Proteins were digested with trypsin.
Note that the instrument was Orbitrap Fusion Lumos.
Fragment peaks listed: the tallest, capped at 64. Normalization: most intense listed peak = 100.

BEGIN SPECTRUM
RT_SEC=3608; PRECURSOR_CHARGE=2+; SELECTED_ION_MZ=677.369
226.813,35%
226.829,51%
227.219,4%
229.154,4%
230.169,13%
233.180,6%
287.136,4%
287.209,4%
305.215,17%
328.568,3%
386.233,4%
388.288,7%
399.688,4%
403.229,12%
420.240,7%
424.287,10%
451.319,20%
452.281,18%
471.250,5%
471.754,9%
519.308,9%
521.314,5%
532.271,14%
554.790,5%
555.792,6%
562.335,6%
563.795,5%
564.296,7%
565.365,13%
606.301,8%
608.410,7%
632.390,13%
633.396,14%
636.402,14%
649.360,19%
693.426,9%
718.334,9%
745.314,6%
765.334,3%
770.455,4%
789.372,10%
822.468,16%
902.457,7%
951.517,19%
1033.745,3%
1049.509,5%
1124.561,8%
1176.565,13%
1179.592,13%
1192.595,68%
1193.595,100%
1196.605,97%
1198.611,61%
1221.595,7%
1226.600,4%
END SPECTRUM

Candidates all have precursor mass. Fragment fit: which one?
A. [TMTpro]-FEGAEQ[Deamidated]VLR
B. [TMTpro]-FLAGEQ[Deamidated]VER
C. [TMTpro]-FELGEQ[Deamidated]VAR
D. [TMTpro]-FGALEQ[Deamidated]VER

The answer is B, [TMTpro]-FLAGEQ[Deamidated]VER. Ion types: b and y; matched: 2 for A, 11 for B, 2 for C and 7 for D.

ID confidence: 0.99
Peaks accounted for: 951.517 = b6; 452.281 = b1; 305.215 = intact tag; 822.468 = b5; 636.402 = b3; 532.271 = y4; 565.365 = b2; 403.229 = y3; 789.372 = y7; 424.287 = a1; 718.334 = y6; 693.426 = b4; 902.457 = y8; 608.410 = a3; 287.136 = y2-NH3